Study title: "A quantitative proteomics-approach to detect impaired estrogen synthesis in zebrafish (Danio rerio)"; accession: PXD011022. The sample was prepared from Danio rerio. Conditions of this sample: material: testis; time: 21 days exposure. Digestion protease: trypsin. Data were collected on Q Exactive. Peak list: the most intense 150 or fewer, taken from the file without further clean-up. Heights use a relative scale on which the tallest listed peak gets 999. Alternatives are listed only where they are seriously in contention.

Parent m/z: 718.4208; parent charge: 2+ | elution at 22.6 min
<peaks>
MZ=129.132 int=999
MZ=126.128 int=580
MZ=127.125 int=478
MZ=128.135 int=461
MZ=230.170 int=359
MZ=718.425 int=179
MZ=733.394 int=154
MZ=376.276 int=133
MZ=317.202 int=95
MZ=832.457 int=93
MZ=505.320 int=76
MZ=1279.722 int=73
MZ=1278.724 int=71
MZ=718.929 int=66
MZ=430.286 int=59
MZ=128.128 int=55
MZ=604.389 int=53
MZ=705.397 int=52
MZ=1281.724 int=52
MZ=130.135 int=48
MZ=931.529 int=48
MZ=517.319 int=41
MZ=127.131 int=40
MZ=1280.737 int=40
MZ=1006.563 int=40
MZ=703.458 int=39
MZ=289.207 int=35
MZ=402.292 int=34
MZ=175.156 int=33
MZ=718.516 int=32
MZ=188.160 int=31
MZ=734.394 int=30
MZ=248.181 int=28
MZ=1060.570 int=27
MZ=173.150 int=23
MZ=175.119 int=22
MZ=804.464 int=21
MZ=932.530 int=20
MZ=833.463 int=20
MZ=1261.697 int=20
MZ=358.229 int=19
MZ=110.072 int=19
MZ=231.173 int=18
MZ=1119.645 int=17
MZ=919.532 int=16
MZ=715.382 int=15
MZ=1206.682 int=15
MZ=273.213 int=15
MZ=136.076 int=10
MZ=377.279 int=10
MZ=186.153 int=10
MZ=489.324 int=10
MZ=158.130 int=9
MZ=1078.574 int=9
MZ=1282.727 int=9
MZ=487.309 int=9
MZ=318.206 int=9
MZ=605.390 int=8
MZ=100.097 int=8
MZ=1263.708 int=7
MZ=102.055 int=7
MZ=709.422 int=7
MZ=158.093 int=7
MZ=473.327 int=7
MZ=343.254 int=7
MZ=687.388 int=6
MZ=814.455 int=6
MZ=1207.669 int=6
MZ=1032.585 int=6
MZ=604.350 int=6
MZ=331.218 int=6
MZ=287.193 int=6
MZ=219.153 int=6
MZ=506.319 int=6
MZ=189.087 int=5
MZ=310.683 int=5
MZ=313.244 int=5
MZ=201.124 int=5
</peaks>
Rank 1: [TMT6plex]-SLSSEVVEK[TMT6plex]
Confidence: 99%
Mods: a TMT 6/10/11-plex tag on the N-terminus and a TMT 6/10/11-plex tag on K9
Elemental formula: C57[13C]8H112N12[15N]2O21
Monoisotopic mass: 1434.8336 Da
Error: -4.5 ppm
Share of listed intensity explained: 88%
Bond coverage: 8 of 8
Precursor neutral mass: 1434.827 Da
Order not shown by the fragments: none
Annotated peaks:
376.276,y1 +K[TMT6plex]
505.320,y2 +E
604.389,y3 +V
703.458,y4 +V
919.532,y6 +SE
1006.563,y7 +S
1119.645,y8 +L
317.202,b1 +[TMT6plex]-S
430.286,b2 +L
517.319,b3 +S
604.350,b4 +S
733.394,b5 +E
832.457,b6 +V
931.529,b7 +V
1060.570,b8 +E
487.309,y2-H2O
715.382,b5-H2O
814.455,b6-H2O
289.207,a1
402.292,a2
489.324,a3
705.397,a5
804.464,a6
1032.585,a8
709.422,parent-H2O²⁺
718.425,parent²⁺
201.124,int LS
102.055,immonium E
230.170,cleaved tag
126.128,tag reporter
127.125,tag reporter
127.131,tag reporter
128.128,tag reporter
128.135,tag reporter
129.132,tag reporter
130.135,tag reporter
231.173,cleaved tag isotope
318.206,b1 isotope
377.279,y1 isotope
506.319,y2 isotope
605.390,y3 isotope
718.929,parent²⁺ isotope
734.394,b5 isotope
833.463,b6 isotope
932.530,b7 isotope